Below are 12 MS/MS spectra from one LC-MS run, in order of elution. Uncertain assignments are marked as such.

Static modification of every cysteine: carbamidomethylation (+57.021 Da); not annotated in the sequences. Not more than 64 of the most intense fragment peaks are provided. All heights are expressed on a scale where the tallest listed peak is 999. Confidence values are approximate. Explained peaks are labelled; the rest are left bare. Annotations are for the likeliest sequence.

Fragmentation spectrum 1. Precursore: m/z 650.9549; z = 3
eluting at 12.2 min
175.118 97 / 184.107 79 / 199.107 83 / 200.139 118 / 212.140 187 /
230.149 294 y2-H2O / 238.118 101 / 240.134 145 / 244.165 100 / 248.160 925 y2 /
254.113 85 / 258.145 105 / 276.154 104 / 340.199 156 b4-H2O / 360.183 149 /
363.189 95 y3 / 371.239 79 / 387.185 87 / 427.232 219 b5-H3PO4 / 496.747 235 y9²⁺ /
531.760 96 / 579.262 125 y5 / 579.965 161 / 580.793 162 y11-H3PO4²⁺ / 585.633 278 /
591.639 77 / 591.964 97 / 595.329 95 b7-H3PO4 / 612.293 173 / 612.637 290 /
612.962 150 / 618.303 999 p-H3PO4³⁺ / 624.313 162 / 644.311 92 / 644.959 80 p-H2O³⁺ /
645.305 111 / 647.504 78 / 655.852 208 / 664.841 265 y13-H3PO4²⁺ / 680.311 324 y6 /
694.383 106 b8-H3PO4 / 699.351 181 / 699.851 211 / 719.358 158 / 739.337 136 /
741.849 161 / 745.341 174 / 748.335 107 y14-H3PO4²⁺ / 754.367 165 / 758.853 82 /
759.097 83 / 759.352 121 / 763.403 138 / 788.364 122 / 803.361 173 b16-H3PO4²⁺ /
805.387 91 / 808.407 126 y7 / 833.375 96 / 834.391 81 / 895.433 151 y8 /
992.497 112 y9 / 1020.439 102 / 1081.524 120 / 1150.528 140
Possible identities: {"AGTKS[+79.9663]PAVS[+79.9663]PSKTSEDTK": "95%"}
Mods: phosphorylation on S5 and phosphorylation on S9

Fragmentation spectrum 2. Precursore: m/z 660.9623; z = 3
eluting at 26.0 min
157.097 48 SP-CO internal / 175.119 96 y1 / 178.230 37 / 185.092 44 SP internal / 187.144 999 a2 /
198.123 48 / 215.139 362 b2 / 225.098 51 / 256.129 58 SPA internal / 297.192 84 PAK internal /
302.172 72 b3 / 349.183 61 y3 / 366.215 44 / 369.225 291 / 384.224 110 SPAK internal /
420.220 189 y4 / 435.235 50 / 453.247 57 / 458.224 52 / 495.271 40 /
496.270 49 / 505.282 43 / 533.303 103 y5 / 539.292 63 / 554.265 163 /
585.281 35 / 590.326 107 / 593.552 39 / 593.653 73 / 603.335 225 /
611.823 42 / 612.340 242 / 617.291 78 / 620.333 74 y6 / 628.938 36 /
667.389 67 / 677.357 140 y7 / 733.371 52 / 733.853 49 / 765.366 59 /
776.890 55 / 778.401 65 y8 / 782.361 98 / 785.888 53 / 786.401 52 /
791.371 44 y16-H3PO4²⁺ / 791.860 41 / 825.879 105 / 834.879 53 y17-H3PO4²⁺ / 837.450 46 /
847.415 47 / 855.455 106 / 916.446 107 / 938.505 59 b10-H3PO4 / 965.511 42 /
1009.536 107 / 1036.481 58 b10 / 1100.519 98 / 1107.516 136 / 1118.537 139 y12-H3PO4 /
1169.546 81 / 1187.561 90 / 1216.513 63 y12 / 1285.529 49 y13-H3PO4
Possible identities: {"TLSPAKS[+79.9663]PSSS[+79.9663]TGSIASSR": "65%", "TLSPAKS[+79.9663]PSS[+79.9663]STGSIASSR": "15%", "TLSPAKS[+79.9663]PS[+79.9663]SSTGSIASSR": "10%"}

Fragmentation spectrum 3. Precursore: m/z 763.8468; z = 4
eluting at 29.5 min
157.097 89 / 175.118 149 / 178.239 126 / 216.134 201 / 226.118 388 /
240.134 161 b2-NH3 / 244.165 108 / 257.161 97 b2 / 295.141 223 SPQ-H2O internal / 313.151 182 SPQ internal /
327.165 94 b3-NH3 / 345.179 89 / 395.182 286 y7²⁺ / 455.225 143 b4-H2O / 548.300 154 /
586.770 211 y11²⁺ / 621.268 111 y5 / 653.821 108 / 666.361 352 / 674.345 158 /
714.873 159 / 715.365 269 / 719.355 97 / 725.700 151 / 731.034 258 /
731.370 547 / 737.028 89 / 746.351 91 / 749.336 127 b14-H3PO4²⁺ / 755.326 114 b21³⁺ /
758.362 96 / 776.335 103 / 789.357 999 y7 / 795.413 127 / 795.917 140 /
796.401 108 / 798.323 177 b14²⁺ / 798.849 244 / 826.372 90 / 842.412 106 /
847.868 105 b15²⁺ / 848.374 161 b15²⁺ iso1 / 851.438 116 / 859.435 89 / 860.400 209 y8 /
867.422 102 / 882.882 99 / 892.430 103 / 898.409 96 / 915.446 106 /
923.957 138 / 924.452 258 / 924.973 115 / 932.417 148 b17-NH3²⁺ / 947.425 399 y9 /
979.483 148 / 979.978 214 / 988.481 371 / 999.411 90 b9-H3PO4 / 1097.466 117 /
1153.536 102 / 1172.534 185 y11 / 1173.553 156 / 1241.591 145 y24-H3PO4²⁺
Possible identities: {"KQSEPNS[+79.9663]MDKNAGQVVSPQSAPACAENK": "50%", "KQS[+79.9663]EPNSMDKNAGQVVSPQSAPACAENK": "40%"}

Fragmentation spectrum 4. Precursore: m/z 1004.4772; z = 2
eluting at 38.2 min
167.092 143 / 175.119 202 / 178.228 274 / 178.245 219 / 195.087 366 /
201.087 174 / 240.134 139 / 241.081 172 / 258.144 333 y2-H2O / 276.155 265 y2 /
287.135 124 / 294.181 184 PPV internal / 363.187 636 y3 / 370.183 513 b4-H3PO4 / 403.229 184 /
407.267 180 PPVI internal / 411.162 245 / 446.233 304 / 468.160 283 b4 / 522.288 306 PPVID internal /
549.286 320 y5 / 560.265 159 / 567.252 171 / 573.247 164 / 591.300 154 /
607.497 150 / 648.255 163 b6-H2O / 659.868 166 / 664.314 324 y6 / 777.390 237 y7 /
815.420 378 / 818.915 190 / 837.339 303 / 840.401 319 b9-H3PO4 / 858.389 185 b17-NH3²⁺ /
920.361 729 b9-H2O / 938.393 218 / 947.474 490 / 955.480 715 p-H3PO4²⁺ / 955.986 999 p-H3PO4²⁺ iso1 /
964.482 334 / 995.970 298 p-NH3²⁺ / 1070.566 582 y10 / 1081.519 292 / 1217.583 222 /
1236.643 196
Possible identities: {"SGRS[+79.9663]PTGNTPPVIDSVSEK": "75%", "S[+79.9663]GRSPTGNTPPVIDSVSEK": "10%"}

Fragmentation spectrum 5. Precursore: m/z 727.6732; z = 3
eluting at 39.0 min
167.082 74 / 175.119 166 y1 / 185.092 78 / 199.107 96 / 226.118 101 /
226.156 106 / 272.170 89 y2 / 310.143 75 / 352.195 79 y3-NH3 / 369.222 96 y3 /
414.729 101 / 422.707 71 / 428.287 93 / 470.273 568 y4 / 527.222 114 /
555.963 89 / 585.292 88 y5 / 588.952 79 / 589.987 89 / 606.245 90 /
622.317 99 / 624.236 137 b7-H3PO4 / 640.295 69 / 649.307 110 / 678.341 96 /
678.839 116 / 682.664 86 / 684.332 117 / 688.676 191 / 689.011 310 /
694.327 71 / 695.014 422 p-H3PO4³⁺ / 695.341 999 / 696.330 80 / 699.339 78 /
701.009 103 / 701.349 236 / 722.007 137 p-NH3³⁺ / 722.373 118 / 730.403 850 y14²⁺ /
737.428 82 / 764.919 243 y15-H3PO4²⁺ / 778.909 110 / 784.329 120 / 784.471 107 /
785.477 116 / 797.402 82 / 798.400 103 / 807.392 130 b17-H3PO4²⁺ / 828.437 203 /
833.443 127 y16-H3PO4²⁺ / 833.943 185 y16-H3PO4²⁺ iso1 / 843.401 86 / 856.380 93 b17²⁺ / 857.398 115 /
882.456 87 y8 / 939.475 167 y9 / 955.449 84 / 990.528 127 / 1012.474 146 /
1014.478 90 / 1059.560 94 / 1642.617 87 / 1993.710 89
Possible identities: {"SGGDTHS[+79.9663]PPRGLGPSIDTPPR": "99%"}
Mods: phosphorylation on S7

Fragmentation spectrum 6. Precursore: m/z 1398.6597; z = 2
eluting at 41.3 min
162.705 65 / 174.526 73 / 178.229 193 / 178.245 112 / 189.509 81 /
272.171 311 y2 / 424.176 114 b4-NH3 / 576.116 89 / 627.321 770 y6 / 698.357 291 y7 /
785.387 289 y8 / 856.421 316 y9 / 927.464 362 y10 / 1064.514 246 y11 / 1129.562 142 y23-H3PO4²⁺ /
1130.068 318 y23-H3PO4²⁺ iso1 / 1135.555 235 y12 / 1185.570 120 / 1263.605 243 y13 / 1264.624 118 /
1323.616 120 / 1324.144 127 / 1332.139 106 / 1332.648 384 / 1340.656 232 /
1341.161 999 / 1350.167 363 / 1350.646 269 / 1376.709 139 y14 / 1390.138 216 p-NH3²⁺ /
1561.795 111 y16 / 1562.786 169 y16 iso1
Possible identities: {"QPSQPTTSQS[+79.9663]LGQLQAHAASAPGSNPR": "30%", "QPSQPTTS[+79.9663]QSLGQLQAHAASAPGSNPR": "25%", "QPSQPTT[+79.9663]SQSLGQLQAHAASAPGSNPR": "15%", "QPSQPT[+79.9663]TSQSLGQLQAHAASAPGSNPR": "15%"}

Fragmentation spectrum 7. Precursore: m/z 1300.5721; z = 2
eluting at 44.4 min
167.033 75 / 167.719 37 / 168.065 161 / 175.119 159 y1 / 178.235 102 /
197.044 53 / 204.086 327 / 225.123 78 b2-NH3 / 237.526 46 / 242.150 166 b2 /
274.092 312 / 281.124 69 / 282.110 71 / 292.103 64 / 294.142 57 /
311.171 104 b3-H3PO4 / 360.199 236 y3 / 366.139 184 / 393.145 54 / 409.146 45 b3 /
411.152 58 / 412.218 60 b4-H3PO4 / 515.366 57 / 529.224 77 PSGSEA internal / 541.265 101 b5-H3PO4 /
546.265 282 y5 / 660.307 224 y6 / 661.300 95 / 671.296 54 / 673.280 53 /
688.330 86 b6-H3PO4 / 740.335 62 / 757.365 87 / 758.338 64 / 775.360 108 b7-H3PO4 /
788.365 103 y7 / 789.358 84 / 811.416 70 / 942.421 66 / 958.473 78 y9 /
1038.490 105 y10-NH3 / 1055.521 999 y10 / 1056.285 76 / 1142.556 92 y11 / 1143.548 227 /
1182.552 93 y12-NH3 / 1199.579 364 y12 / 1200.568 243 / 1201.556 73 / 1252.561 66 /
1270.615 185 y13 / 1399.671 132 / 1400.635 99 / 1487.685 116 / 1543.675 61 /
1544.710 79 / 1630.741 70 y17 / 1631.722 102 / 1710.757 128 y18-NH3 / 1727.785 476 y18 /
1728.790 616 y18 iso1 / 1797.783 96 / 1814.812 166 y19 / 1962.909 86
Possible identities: {"LQS[+79.9663]TEFSPSGSEAGSPGLQNGEGQR": "85%", "LQST[+79.9663]EFSPSGSEAGSPGLQNGEGQR": "5%"}
Mods: phosphorylation on S3; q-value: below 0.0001

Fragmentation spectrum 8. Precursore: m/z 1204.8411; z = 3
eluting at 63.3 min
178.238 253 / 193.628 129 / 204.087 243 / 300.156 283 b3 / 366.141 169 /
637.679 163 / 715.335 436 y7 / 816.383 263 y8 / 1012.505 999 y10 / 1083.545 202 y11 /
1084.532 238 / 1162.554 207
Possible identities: {"LADLEEESES[+79.9663]WDNSEAEEEEKAPVTPEGAEGR": "20%", "LADLEEESESWDNS[+79.9663]EAEEEEKAPVTPEGAEGR": "20%", "LADLEEES[+79.9663]ESWDNSEAEEEEKAPVTPEGAEGR": "20%"}

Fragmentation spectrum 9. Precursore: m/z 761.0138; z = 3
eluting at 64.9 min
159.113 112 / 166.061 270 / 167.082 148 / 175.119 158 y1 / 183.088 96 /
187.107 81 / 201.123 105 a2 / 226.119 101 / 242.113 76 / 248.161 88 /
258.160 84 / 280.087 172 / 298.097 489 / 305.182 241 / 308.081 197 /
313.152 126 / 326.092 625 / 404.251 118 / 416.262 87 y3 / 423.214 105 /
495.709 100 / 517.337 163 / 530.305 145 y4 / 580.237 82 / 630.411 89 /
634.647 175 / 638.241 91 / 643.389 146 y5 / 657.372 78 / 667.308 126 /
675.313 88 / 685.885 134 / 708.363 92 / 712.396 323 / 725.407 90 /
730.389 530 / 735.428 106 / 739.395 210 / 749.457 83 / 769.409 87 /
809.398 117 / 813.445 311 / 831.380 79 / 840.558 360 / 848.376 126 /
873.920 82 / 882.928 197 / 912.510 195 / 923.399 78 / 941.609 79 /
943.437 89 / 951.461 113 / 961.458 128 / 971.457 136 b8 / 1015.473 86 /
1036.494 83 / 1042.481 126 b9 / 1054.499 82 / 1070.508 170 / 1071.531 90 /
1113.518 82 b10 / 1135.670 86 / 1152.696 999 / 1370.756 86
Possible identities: {"VETLHDFEAANS[+79.9663]DELNLQR": "90%"}
Mods: phosphorylation on S12; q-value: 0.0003

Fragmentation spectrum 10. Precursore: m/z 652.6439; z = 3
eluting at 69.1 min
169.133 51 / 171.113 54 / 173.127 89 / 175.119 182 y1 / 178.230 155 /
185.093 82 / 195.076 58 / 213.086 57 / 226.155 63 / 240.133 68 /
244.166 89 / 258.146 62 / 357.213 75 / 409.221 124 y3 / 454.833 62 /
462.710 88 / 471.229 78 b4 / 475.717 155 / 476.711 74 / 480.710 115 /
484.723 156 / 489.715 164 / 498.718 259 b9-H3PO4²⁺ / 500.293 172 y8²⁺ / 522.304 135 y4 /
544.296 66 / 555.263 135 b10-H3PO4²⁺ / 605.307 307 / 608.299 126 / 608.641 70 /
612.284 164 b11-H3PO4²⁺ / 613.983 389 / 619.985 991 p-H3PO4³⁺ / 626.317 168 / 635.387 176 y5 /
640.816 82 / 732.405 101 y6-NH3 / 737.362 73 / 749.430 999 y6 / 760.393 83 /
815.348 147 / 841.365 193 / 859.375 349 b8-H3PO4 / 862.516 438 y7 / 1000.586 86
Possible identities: {"RDQATS[+79.9663]MSHINLLFSR": "35%", "RDQAT[+79.9663]SMSHINLLFSR": "35%", "RDQATSMS[+79.9663]HINLLFSR": "30%"}

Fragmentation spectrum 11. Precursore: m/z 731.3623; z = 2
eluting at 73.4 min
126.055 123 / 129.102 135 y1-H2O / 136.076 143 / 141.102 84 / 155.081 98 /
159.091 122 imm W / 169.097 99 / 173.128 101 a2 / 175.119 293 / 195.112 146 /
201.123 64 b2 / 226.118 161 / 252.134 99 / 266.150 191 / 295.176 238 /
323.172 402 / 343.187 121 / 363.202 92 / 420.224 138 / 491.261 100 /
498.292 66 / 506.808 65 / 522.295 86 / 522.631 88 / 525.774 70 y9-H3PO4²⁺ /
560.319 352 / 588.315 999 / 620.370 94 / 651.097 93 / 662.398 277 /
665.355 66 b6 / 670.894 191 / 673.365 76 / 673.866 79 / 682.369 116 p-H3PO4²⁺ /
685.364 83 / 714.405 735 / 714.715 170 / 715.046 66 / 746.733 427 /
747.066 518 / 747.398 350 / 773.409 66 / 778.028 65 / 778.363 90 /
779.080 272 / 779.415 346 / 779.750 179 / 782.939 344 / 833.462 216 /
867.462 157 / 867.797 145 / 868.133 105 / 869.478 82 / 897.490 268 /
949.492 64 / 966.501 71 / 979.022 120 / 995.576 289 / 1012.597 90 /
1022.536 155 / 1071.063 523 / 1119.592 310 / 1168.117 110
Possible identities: {"LSIHDVPS[+79.9663]SLWK": "40%", "LSIHDVPSS[+79.9663]LWK": "20%"}

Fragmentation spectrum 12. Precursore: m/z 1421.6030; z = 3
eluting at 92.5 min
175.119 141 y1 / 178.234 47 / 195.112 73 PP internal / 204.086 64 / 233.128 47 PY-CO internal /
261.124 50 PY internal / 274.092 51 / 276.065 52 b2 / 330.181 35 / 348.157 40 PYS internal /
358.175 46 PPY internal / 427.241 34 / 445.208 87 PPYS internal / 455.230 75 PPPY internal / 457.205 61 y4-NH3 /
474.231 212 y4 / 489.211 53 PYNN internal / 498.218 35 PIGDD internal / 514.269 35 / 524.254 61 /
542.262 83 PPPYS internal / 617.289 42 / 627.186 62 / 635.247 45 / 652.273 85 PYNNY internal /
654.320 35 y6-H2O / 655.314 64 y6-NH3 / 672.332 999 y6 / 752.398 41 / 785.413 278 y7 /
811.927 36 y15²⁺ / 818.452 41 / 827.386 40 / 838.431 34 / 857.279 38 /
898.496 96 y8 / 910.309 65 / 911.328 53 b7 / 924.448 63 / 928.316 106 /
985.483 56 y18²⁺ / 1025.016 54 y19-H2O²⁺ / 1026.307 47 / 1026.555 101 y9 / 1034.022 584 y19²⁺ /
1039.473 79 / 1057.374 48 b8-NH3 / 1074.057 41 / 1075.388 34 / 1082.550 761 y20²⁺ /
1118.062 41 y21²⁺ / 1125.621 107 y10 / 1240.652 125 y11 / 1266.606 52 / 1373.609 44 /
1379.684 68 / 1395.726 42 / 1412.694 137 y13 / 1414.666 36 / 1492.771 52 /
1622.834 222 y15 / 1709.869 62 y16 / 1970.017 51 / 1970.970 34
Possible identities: {"DCFPYNNYPDS[+79.9663]DDDTEAPPPYSPIGDDVQLLPTPSDR": "60%", "DCFPYNNYPDSDDDT[+79.9663]EAPPPYSPIGDDVQLLPTPSDR": "25%", "DCFPYNNY[+79.9663]PDSDDDTEAPPPYSPIGDDVQLLPTPSDR": "5%"}

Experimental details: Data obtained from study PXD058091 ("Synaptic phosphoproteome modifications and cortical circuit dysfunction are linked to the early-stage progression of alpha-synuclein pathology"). Taxonomy: Mus musculus. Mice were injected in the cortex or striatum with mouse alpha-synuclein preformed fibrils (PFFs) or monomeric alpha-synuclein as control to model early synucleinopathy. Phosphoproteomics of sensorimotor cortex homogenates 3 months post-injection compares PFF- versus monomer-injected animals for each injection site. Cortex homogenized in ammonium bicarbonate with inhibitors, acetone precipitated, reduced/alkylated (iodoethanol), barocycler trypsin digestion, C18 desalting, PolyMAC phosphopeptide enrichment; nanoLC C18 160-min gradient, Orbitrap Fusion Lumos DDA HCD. Sample details: strain: C57; material: sensorimotor cortex homogenate; treatment: alpha-synuclein preformed fibrils; time: 3 months post-injection; extract: phosphopeptide enrichment (PolyMAC). Enzyme: trypsin. Spectra from Orbitrap Fusion Lumos, fragmentation method HCD.